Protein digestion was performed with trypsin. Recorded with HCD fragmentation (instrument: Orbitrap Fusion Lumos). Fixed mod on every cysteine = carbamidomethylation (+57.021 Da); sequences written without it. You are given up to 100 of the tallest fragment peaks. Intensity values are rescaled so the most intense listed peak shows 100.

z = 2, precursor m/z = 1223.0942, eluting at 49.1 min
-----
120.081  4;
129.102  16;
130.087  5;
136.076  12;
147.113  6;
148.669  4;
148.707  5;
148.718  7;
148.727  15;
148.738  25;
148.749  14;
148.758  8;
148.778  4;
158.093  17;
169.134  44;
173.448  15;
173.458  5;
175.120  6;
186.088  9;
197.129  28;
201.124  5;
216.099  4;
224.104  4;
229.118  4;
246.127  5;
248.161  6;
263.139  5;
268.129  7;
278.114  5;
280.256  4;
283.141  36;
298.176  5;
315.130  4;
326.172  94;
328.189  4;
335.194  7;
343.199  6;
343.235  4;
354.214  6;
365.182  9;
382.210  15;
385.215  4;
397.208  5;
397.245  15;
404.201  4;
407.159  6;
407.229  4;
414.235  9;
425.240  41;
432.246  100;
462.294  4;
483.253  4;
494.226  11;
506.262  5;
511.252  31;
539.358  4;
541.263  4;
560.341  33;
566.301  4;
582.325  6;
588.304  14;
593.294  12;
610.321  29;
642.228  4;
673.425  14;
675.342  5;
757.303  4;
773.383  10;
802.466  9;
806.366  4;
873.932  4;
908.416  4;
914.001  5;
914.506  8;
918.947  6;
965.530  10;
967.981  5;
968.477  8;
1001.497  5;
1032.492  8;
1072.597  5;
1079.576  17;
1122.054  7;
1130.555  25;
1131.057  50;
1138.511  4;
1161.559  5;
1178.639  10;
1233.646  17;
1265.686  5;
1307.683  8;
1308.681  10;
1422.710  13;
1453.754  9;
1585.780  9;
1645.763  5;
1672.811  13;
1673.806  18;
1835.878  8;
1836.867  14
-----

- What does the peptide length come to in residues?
  A total of 21 residues.

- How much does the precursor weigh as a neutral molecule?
  Taking the proton mass 1.00728 off the m/z and then multiplying by 2 gives 2444.174 Da.

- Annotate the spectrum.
  147.113 y1 +K, 248.161 y2 +T, 335.194 y3 +S, 432.246 y4 +P, 560.341 y5 +K, 673.425 y6 +L, 802.466 y7 +E, 965.530 y8 +Y, 1079.576 y9 +N, 1178.639 y10 +V, 1307.683 y11 +E, 1422.710 y12 +D, 1585.780 y13 +Y, 1672.811 y14 +S, 1835.878 y15 +Y, 967.981 y16^2+ +V, 1032.492 y17^2+ +E, 1130.555 y19^2+ +PV, 186.088 b2 +NA, 283.141 b3 +P, 382.210 b4 +V, 511.252 b5 +E, 610.321 b6 +V, 773.383 b7 +Y, 1138.511 b10 +SYD, 129.102 y1-H2O, 130.087 y1-NH3, 414.235 y4-H2O, 365.182 b4-NH3, 494.226 b5-NH3, 593.294 b6-NH3, 158.093 a2, 354.214 a4, 483.253 a5, 582.325 a6, 169.134 int PV-CO, 197.129 int PV, 201.124 int VE-CO, 229.118 int VE, 263.139 int VY, 278.114 int NY, 326.172 int PVE, 328.189 int VEV, 397.208 int APVE, 407.159 int NYE, 425.240 int PVEV, 588.304 int PVEVY, 136.076 immonium Y, 968.477 y16^2+ 13C, 1131.057 y19^2+ 13C, 1308.681 y11 13C, 1673.806 y14 13C, 1836.867 y15 13C

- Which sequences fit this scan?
  - NAPVEVYSYDEVNYELKPSTK - 99%

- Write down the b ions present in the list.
  b2, b3, b4, b5, b6, b7 and b10.

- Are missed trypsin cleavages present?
  No.

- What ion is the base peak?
  The ion y4 gives the peak at m/z 432.246; it corresponds to the last 4 residues (PSTK), charge 1+.

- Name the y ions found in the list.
  y1, y2, y3, y4, y5, y6, y7, y8, y9, y10, y11, y12, y13, y14, y15, y16, y17 and y19.